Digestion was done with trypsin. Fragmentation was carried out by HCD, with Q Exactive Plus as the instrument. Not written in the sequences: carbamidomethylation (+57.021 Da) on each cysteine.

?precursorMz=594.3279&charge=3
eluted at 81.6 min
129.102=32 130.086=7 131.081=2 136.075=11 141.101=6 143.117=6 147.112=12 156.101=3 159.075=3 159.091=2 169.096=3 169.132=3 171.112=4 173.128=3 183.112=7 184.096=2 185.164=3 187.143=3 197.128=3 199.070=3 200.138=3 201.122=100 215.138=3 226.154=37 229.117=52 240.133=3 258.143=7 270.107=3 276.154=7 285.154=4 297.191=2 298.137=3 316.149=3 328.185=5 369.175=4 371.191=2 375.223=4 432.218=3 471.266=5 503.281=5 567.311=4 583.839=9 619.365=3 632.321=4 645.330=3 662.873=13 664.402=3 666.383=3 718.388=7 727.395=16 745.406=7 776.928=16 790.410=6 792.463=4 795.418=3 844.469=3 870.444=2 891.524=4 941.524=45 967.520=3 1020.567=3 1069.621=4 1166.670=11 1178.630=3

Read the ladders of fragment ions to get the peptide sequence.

Precursor at m/z 594.3279 and 3+, hence neutral mass 1779.962 Da.

From a start of water plus a proton (19.018), the y ions read from the C-terminal end:
y1 147.112: +128.094 = K
y2 276.154: +129.042 = E
y3 375.223: +99.069 = V
y4 503.281: +128.058 = Q
y5 632.321: +129.040 = E
y6 745.406: +113.085 = L/I
y7 844.469: +99.063 = V
y8 941.524: +97.055 = P
y9 1069.621: +128.097 = K
y10 1166.670: +97.049 = P
How far from the last y ion to MH+? 614.30 = an unassigned stretch

Beginning at a proton (1.007), read the b ions from the N-terminus:
b2 229.117: +228.110 = possibly D + L/I, or E + V, or M + P
b3 328.185: +99.068 = V

Given the precursor mass, the b ion at 328.185 and the y ion at 1166.670 break bonds that are 287.12 apart: possibly T + W

So far the sequence reads <gap 228.110>V<gap 287.12>PKPVLEQVEK, with masses in place of the unread parts. Leu and Ile weigh the same, so both are written L.

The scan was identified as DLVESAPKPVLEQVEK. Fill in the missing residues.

228.110: DL, 228.111 by calculation
287.12: ESA, 287.112 by calculation
Its calculated mass is 1779.962 Da, and the precursor gives 1779.962.

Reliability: confident, 99%
Assigned peaks: 129.102 (y1-H2O), 130.086 (y1-NH3), 131.081 (internal SA-CO), 141.101 (internal AP-CO), 147.112 (y1), 159.075 (internal SA), 169.096 (internal AP), 169.132 (internal PV-CO), 197.128 (internal PV), 201.122 (a2), 226.154 (internal PK), 229.117 (b2), 258.143 (y2-H2O), 276.154 (y2), 297.191 (internal APK), 298.137 (internal VES-H2O), 316.149 (internal VES), 328.185 (b3), 371.191 (internal LEQ), 375.223 (y3), 471.266 (y8 2+), 503.281 (y4), 567.311 (internal PVLEQ), 583.839 (y10 2+), 632.321 (y5), 662.873 (y12 2+), 664.402 (internal PKPVLE), 666.383 (internal PVLEQV), 718.388 (y13-H2O 2+), 727.395 (y13 2+), 745.406 (y6), 776.928 (y14 2+), 844.469 (y7), 941.524 (y8), 1069.621 (y9), 1166.670 (y10)